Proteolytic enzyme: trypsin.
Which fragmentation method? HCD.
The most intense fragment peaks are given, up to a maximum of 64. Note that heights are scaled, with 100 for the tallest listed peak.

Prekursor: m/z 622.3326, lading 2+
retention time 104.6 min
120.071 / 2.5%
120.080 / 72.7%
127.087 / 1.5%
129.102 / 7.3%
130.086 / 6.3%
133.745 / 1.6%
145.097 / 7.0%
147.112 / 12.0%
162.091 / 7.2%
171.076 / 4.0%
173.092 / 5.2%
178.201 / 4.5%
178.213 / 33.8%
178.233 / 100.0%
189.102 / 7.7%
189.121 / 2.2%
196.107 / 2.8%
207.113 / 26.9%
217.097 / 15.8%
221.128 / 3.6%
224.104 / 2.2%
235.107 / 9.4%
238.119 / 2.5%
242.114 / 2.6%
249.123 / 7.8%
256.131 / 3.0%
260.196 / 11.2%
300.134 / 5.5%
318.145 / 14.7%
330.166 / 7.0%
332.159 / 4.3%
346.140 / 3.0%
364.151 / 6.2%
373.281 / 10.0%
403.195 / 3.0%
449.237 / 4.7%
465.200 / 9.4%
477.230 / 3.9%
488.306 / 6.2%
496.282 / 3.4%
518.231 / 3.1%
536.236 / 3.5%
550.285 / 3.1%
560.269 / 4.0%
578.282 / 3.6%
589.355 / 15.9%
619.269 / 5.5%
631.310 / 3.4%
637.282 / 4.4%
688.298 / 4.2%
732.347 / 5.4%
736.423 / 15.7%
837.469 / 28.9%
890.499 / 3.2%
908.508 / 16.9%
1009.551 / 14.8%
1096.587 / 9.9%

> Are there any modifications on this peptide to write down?
Negative.

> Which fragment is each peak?
147.11 y1 +K; 260.20 y2 +L; 373.28 y3 +I; 488.31 y4 +D; 589.36 y5 +T; 736.42 y6 +F; 837.47 y7 +T; 908.51 y8 +A; 1009.55 y9 +T; 1096.59 y10 +S; 235.11 b2 +FS; 129.10 y1-18; 130.09 y1-17; 890.50 y8-18; 217.10 b2-18; 318.15 b3-18; 207.11 a2; 145.10 TA-28 internal; 173.09 TA internal; 221.13 TF-28 internal; 249.12 TF internal; 330.17 TDI internal; 346.14 FTD-18 internal; 364.15 FTD internal; 465.20 TFTD internal; 477.23 FTDI internal; 120.08 F immonium

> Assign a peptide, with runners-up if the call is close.
FSTATFTDILK, 99%

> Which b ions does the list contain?
b2.

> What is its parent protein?
DEK domain-containing chromatin-associated protein 3 (DEK3, Q9SUA1), residues 695 to 705; it is shared, with other genes numbering 4.